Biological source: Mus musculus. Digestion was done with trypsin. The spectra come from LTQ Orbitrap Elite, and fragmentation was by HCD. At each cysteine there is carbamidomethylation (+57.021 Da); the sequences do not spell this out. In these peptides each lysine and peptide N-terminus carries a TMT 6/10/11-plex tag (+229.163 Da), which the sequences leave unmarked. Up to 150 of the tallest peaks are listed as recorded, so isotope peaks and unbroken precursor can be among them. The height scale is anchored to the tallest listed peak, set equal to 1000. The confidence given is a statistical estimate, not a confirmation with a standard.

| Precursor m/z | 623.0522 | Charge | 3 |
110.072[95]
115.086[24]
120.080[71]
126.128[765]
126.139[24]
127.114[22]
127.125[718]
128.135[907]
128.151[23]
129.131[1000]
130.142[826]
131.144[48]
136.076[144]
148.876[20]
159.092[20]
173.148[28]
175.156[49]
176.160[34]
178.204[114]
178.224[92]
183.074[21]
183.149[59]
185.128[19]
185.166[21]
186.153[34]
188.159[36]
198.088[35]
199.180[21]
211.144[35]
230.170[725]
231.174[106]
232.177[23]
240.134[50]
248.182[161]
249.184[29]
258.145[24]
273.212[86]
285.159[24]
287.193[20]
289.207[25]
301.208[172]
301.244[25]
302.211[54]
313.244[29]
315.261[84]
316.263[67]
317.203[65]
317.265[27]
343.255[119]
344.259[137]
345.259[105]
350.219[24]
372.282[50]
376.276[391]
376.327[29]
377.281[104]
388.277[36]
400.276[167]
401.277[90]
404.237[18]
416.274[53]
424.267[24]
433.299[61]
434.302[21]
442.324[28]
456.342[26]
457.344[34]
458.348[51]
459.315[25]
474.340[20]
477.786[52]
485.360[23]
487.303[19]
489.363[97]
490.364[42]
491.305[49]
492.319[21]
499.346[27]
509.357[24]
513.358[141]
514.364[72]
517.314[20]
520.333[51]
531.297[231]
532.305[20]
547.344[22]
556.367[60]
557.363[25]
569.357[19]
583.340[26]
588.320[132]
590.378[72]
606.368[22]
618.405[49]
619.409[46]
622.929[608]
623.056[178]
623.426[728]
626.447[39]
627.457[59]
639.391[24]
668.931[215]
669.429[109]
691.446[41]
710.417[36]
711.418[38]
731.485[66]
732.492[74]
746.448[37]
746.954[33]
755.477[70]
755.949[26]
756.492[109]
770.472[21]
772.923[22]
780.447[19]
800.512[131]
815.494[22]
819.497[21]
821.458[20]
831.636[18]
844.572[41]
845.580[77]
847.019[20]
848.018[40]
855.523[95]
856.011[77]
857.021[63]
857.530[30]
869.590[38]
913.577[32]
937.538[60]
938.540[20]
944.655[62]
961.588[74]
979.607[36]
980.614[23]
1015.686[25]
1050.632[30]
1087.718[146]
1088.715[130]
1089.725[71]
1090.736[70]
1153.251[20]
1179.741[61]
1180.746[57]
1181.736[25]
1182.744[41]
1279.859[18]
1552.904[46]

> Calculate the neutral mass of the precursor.
Multiplying (m/z − 1.00728) by 3 gives a neutral mass of 1866.135 Da.

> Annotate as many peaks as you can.
y1 +K: 376.28
y2 +D: 491.31
y3 +V: 590.38
y5 +PI: 800.51
y6 +L: 913.58
y10++: 668.93
b1 +S: 317.20
b2 +V: 416.27
b3 +D: 531.30
b4 +G: 588.32
b7++ +PIR: 477.79
b10++ +LPI: 639.39
b12++ +VD: 746.45
b6-H2O: 780.45
b7-NH3: 937.54
b8-NH3: 1050.63
a1: 289.21
a2: 388.28
precursor+++: 623.06
GPIR internal: 424.27
whole tag: 230.17
tag reporter: 126.13
tag reporter: 127.13
tag reporter: 128.14
tag reporter: 129.13
tag reporter: 130.14
tag reporter: 131.14
whole tag isotope: 231.17
whole tag 2nd isotope: 232.18
y1 isotope: 377.28
b3 isotope: 532.31
y10++ isotope: 669.43
b12++ isotope: 746.95
b7-NH3 isotope: 938.54

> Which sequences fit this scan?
{"SVDGPIRLPIVDK": 0.99}

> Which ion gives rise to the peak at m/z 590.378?
m/z 590.378 is labelled y3, which refers to the last 3 residues (VDK), charge 1+.

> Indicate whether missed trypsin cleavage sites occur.
After R7; 1 in total.

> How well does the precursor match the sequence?
By calculation the m/z is 623.0521, which means an error of +0.2 ppm.